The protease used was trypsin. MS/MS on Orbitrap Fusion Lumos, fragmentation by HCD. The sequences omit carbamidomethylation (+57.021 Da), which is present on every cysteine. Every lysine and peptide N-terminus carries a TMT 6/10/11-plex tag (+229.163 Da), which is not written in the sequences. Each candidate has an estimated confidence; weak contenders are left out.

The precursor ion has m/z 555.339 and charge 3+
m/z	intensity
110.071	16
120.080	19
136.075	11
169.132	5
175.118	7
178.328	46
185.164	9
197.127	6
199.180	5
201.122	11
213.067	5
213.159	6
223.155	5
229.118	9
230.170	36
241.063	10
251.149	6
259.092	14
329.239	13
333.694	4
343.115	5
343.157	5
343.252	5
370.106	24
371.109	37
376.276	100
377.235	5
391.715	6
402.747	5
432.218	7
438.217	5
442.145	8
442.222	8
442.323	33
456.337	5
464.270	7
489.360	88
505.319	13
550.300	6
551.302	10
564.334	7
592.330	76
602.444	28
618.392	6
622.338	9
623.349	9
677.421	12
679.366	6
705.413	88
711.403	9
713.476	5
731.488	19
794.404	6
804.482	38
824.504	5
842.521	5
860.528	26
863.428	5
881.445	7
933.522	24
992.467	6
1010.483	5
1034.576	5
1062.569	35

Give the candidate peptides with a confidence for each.
FSQLVEELLK
Certainty: 0.99
Competing matches: -

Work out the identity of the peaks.
imm F 120.080
internal-LV-CO 185.164
internal-VE-CO 201.122
internal-LV 213.159
internal-VE 229.118
intact tag 230.170
internal-EE 259.092
y1 376.276
b1 377.235
b2 464.270
y2 489.360
a3 564.334
b3 592.330
y3 602.444
a4 677.421
b4 705.413
y4-H2O 713.476
y4 731.488
b5 804.482
y5-H2O 842.521
y5 860.528
b6 933.522
a7 1034.576
b7 1062.569

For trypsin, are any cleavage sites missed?
There are none.

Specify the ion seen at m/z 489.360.
m/z 489.360: y2, the last 2 residues (LK), charge 1+.

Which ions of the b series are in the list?
b1, b2, b3, b4, b5, b6 and b7.